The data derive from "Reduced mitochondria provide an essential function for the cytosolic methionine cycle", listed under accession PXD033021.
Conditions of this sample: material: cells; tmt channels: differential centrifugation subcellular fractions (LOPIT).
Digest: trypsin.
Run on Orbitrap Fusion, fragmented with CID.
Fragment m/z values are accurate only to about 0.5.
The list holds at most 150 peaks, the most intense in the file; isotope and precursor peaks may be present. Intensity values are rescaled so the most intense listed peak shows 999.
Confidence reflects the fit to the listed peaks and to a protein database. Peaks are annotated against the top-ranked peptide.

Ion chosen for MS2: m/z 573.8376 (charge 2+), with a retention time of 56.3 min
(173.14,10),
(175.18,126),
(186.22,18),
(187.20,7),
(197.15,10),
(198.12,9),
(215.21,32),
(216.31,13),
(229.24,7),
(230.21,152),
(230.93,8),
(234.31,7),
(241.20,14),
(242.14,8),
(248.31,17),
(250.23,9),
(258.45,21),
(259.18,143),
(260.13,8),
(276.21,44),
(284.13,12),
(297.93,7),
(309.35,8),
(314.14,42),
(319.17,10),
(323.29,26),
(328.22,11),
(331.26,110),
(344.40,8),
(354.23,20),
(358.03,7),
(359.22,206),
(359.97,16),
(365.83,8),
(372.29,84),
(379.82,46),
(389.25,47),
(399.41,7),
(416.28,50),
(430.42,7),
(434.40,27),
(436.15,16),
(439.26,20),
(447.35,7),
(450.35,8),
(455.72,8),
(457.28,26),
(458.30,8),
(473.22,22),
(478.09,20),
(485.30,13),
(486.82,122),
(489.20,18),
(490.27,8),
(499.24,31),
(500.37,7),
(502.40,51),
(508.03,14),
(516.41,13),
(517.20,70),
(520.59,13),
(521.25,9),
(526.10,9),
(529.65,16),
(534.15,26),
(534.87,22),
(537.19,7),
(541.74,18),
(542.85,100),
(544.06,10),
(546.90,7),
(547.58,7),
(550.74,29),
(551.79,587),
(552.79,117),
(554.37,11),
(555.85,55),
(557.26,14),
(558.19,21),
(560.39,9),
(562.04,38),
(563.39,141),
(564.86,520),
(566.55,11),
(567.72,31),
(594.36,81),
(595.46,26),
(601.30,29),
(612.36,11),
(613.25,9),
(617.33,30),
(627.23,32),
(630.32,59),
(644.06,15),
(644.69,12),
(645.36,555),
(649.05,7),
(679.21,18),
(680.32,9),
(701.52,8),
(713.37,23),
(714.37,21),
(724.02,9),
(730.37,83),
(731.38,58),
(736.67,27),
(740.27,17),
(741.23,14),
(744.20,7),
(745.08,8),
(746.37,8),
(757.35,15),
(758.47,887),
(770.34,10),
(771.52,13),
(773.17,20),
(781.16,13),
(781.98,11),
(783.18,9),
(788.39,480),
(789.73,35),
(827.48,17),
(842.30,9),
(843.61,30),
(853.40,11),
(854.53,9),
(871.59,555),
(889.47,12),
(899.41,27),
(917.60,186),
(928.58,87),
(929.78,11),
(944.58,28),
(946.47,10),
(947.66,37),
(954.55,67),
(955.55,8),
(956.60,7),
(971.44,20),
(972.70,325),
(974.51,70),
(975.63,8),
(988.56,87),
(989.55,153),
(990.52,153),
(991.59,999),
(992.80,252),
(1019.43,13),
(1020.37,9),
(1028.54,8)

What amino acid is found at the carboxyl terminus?
R (arginine).

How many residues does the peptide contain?
It has 8 residues.

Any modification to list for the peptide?
Yes (a TMT 6/10/11-plex tag on the N-terminus).

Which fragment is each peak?
- 175.18: y1 +R
- 276.21: y2 +T
- 389.25: y3 +I
- 502.40: y4 +I
- 788.39: y7 +GTQ
- 359.22: b1 +(+229.16)-E
- 416.28: b2 +G
- 517.20: b3 +T
- 645.36: b4 +Q
- 758.47: b5 +I
- 871.59: b6 +I
- 972.70: b7 +T
- 259.18: y2-17
- 372.29: y3-17
- 499.24: b3-18
- 954.55: b7-18
- 331.26: a1
- 944.58: a7
- 564.86: parent-18^2
- 500.37: b3-18 13C

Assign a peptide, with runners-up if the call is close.
  (+229.16)-EGTQIITR - 99%

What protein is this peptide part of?
Proteasome subunit beta (PAPYR_9917, A0ABQ8U765), residues 214 to 221.

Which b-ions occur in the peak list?
b1, b2, b3, b4, b5, b6 and b7.